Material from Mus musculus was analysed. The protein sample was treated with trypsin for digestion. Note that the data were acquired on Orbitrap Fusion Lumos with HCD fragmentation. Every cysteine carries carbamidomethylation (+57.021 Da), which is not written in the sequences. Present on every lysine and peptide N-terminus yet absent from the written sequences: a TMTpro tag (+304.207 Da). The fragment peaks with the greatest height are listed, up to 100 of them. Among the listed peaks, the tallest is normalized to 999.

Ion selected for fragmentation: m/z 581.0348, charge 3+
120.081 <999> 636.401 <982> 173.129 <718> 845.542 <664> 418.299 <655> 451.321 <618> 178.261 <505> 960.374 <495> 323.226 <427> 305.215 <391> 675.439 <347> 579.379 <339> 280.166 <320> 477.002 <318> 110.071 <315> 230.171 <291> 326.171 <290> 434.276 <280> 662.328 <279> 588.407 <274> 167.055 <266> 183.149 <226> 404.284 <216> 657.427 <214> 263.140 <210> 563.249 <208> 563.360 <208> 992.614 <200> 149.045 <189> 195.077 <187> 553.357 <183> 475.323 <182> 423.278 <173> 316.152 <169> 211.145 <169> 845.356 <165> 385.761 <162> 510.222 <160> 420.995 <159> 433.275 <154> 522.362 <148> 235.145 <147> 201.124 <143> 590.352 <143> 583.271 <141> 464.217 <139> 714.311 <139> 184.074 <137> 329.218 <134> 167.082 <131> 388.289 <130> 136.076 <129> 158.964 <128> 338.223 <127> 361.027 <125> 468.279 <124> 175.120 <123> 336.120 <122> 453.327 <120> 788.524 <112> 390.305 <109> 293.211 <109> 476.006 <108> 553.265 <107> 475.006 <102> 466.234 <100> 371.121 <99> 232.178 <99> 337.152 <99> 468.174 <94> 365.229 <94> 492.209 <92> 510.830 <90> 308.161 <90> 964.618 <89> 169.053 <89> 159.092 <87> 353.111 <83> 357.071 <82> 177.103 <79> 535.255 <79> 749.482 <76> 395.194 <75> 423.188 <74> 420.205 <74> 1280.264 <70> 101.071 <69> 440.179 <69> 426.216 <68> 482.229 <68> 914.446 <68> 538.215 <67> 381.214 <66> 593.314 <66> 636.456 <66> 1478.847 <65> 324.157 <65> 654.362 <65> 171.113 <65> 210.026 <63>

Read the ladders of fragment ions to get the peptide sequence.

The precursor m/z of 581.0348 at charge 3+ translates to a neutral mass of 1740.083 Da.

y-ion ladder, read starting at the C-terminus, from H2O plus a proton (19.018):
y1 451.321: +432.303 = K(+304.21)
y2 522.362: +71.041 = A
y3 579.379: +57.017 = G
y4 636.401: +57.022 = G
y5 749.482: +113.081 = L/I
How far from the last y ion to MH+? 991.61 = a gap of unknown composition

b ladder, read from the N-terminal end, beginning with a proton (1.007):
b1 404.284: +403.277 = V with the terminal +304.21
b2 475.323: +71.039 = A
b3 588.407: +113.084 = L/I
b4 675.439: +87.032 = S
b5 788.524: +113.085 = L/I
b6 845.542: +57.018 = G
b7 992.614: +147.072 = F

Peptide matched to the spectrum: VAISLGFLGGAK, computed mass 1740.079 Da. Telling L from I takes more than these masses.

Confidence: 99%
Ions assigned:
imm. F	120.081
y4	636.401
b6	845.542
y1	451.321
whole tag	305.215
b4	675.439
y3	579.379
b3	588.407
b1	404.284
b4-H2O	657.427
b7	992.614
b2	475.323
y2	522.362
b5	788.524
a7	964.618
y5	749.482